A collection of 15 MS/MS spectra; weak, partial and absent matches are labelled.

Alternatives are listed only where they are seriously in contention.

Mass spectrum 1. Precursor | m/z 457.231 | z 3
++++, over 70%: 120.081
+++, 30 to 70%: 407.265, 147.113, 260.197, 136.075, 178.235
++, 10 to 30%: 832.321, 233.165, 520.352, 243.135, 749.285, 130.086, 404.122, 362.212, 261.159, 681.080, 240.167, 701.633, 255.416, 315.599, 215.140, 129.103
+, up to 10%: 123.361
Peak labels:
147.113,y1
260.197,y2
407.265,y3
520.352,y4
749.285,b6
129.103,y1-H2O
130.086,y1-NH3
832.321,b7-H2O
215.140,int(TL)
233.165,int(LF-CO)
261.159,int(LF)
120.081,immonium F
136.075,immonium Y
Call: DGEHYFTLFLK (0.99)
Modified residues: none

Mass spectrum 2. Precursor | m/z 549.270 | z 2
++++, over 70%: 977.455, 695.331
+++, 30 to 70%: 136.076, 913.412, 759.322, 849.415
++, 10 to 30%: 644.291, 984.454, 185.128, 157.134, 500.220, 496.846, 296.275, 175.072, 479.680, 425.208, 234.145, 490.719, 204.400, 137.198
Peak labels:
234.145,y2
913.412,y8
984.454,y9
185.128,b2
849.415,y8-CH4SO
500.220,b5-NH3
157.134,a2
Call: IAAM(ox)NM(ox)SLSK (0.90)
Modified residues: oxidation on M4 and oxidation on M6

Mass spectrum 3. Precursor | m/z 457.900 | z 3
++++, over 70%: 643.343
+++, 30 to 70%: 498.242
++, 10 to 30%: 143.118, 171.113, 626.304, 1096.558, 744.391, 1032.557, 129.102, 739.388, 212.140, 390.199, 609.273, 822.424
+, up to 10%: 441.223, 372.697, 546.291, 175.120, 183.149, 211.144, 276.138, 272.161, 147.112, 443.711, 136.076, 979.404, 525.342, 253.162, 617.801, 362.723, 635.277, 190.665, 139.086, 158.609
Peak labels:
175.120,y1
441.223,y3
498.242,y4
626.304,y5
739.388,y6
443.711,y7 2+
1096.558,y9
276.138,b2
609.273,y5-NH3
822.424,y7-CH4SO
1032.557,y9-CH4SO
212.140,b2-CH4SO
Call: M(ox)KPLM(ox)LQGHER (0.99)
Modified residues: oxidation on M1 and oxidation on M5

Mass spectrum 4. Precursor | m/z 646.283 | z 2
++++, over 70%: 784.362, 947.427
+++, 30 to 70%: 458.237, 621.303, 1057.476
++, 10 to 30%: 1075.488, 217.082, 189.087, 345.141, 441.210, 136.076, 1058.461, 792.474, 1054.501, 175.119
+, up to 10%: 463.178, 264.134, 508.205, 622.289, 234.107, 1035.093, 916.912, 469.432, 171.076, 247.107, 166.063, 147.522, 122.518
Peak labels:
175.119,y1
458.237,y4
621.303,y5
784.362,y6
947.427,y7
1075.488,y8
217.082,b2
345.141,b3
508.205,b4
441.210,y4-NH3
1057.476,y8-H2O
1058.461,y8-NH3
189.087,a2
136.076,immonium Y
Call: SEQYYYPGER (0.99)
Modified residues: none

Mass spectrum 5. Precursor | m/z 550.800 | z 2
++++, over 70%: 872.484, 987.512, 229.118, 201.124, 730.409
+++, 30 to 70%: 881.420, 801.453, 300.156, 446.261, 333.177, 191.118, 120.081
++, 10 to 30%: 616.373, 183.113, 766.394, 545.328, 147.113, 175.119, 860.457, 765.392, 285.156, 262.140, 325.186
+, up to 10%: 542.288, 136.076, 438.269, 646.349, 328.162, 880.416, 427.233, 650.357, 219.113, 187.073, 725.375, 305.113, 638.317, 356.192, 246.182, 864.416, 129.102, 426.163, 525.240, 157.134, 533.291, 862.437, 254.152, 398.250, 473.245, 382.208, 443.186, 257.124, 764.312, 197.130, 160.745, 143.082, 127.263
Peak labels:
147.113,y1
262.140,y2
333.177,y3
446.261,y4
545.328,y5
616.373,y6
730.409,y7
801.453,y8
872.484,y9
987.512,y10
229.118,b2
300.156,b3
129.102,y1-H2O
638.317,b7-NH3
201.124,a2
542.288,precursor-NH3 2+
143.082,int(AA)
187.073,int(DA)
257.124,int(AAN)
285.156,int(NAV)
328.162,int(AANA)
356.192,int(ANAV)
Call: LDAANAVIADK (0.99)
Modified residues: none

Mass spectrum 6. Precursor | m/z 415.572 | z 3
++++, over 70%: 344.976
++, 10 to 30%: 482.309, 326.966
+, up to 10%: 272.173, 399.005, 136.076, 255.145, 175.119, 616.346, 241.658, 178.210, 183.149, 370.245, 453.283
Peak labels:
175.119,y1
272.173,y2
482.309,y4
241.658,y4 2+
370.245,b3
255.145,y2-NH3
616.346,b5-H2O
136.076,immonium Y
Call: KQLYTEPLPR (0.90)
Modified residues: none

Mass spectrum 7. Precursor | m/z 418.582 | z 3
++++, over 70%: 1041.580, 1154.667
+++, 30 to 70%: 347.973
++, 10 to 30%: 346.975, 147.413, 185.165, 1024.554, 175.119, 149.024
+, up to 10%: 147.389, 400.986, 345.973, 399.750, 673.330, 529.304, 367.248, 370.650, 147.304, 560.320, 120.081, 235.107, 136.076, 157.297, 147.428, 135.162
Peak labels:
175.119,y1
529.304,y4
399.750,y6 2+
1041.580,y8
1154.667,y9
1024.554,y8-NH3
185.165,a2
Call: VINELRKPER (0.99)
Modified residues: none

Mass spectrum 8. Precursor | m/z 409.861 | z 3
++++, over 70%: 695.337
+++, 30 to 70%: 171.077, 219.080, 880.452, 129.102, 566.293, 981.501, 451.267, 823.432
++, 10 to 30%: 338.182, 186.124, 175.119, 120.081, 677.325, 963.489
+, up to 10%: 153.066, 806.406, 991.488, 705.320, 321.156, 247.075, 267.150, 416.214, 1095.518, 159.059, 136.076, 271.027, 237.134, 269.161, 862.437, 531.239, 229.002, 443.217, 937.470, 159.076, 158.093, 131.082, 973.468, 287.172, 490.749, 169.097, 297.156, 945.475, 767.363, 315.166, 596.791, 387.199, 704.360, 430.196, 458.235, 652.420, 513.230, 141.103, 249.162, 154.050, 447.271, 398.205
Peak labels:
175.119,y1
338.182,y2
451.267,y3
566.293,y4
695.337,y5
823.432,y6
880.452,y7
981.501,y8
247.075,b2
158.093,y1-NH3
321.156,y2-NH3
677.325,y5-H2O
806.406,y6-NH3
862.437,y7-H2O
963.489,y8-H2O
1095.518,y9-NH3
219.080,a2
131.082,int(TG-CO)
159.076,int(TG)
186.124,int(GK)
269.161,int(TGK-H2O)
287.172,int(TGK)
297.156,int(GKE-H2O)
315.166,int(GKE)
416.214,int(TGKE)
430.196,int(GKED)
136.076,immonium Y
Call: DMTGKEDLYR (0.99)
Modified residues: none

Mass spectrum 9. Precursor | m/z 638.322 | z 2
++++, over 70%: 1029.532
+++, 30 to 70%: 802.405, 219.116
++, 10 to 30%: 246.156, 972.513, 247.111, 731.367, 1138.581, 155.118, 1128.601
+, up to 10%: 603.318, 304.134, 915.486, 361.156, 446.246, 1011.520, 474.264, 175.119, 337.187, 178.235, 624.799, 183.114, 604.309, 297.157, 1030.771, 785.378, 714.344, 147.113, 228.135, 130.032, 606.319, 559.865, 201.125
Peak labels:
175.119,y1
246.156,y2
474.264,y4
731.367,y6
802.405,y7
915.486,y8
972.513,y9
1029.532,y10
1128.601,y11
247.111,b2
304.134,b3
361.156,b4
714.344,y6-NH3
785.378,y7-NH3
1011.520,y10-H2O
183.114,b2-CH4SO
297.157,b4-CH4SO
219.116,a2
606.319,precursor-CH4SO 2+
228.135,int(GGI)
Call: M(ox)VGGIAQEIDAR (0.99)
Modified residues: oxidation on M1

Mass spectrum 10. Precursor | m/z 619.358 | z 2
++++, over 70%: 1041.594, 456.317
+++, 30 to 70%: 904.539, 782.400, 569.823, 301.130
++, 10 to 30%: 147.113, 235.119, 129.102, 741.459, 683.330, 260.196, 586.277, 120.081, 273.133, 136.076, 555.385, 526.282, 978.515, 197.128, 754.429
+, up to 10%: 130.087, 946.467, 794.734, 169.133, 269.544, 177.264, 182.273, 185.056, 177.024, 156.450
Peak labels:
147.113,y1
260.196,y2
456.317,y4
555.385,y5
741.459,y6
904.539,y7
1041.594,y8
569.823,y9 2+
197.128,b2
683.330,b5
782.400,b6
978.515,b8
129.102,y1-H2O
130.087,y1-NH3
169.133,a2
235.119,int(PH)
273.133,int(HY-CO)
301.130,int(HY)
586.277,int(HYWV)
136.076,immonium Y
Call: VPHYWVPVLK (0.50) or VPHYWVPVIK (0.50)

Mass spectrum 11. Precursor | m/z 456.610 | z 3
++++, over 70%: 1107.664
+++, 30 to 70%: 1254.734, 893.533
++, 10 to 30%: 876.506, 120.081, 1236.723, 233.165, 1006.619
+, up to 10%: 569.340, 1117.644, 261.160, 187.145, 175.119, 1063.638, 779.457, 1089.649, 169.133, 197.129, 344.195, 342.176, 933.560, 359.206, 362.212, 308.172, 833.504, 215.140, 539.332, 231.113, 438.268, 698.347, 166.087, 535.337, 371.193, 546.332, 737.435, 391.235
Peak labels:
175.119,y1
359.206,y3
569.340,y5
893.533,y8
1006.619,y9
1107.664,y10
1254.734,y11
261.160,b2
362.212,b3
342.176,y3-NH3
779.457,y7-NH3
876.506,y8-NH3
438.268,y8-H2O 2+
1236.723,y11-H2O
344.195,b3-H2O
1089.649,b10-NH3
233.165,a2
187.145,int(TL-CO)
197.129,int(TL-H2O)
215.140,int(TL)
535.337,int(PARPI)
120.081,immonium F
Call: LFTLPARPIPSR (0.99)
Modified residues: none

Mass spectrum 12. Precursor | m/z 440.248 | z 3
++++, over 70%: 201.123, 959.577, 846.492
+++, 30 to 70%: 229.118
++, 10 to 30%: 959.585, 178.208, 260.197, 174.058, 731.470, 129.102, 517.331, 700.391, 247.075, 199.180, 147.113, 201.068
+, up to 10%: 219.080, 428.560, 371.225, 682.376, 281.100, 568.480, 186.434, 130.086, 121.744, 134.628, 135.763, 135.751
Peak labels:
147.113,y1
260.197,y2
517.331,y4
731.470,y6
846.492,y7
959.577,y8
247.075,b2
129.102,y1-H2O
130.086,y1-NH3
371.225,y3-H2O
219.080,a2
201.123,int(DI-CO)
229.118,int(DI)
Call: MDILDTLKEIK (0.99)
Modified residues: none

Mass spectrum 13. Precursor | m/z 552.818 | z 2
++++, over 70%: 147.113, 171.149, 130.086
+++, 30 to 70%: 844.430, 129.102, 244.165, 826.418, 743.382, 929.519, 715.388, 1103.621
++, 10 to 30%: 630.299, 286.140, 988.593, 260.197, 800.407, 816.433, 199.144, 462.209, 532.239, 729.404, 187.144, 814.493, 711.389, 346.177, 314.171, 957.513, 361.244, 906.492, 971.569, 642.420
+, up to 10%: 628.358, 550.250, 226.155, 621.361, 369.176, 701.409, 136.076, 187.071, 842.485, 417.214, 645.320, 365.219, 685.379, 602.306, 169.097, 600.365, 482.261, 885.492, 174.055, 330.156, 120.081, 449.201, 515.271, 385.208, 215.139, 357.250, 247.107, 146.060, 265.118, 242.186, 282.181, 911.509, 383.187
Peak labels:
147.113,y1
244.165,y2
357.250,y3
621.361,y5
906.492,y8
199.144,b2
314.171,b3
385.208,b4
129.102,y1-H2O
130.086,y1-NH3
226.155,y2-H2O
171.149,a2
286.140,int(VDA)
449.201,int(DAVY)
136.076,immonium Y
Call: VVDAVYTIPK (0.99)
Modified residues: none

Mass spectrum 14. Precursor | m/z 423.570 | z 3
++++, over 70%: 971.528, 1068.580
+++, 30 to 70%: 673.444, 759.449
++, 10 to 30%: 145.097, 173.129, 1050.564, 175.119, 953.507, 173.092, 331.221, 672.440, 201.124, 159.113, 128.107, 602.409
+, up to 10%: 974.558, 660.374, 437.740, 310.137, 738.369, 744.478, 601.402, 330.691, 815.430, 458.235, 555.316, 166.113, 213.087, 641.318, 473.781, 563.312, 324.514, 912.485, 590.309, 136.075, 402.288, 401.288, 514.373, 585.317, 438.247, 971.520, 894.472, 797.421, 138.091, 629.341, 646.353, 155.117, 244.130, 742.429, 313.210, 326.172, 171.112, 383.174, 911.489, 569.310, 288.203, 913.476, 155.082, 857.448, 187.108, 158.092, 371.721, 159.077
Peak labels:
175.119,y1
331.221,y2
166.113,y2 2+
759.449,y6
437.740,y7 2+
971.528,y8
324.514,y8 3+
1068.580,y9
585.317,y10 2+
201.124,b2
158.092,y1-NH3
313.210,y2-H2O
629.341,y5-NH3
742.429,y6-NH3
371.721,y6-NH3 2+
857.448,y7-NH3
953.507,y8-H2O
1050.564,y9-H2O
173.129,a2
213.087,int(PD)
310.137,int(PPD)
326.172,int(PDL)
641.318,int(PDLSLD)
Call: VTPPDLSLDRR (0.99)
Modified residues: none

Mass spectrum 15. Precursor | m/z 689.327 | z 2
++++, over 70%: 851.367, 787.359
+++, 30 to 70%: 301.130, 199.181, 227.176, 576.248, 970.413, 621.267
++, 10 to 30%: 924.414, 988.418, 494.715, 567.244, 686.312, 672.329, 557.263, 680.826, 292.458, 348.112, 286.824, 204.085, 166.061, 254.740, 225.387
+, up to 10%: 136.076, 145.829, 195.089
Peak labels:
621.267,y5
851.367,y7
988.418,y8
494.715,y8 2+
576.248,y9 2+
227.176,b2
686.312,y6-CH4SO
787.359,y7-CH4SO
970.413,y8-H2O
567.244,y9-H2O 2+
199.181,a2
680.826,precursor-NH3 2+
301.130,int(YH)
136.076,immonium Y
Call: LIYHTEPDM(ox)SR (0.90)
Modified residues: oxidation on M9

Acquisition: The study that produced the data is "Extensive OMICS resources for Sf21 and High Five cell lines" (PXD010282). Species in the dataset: Spodoptera frugiperda and Trichoplusia ni. The proteins underwent trypsin digestion. Where isotope peaks gave a fragment's charge, it was converted to its singly charged m/z.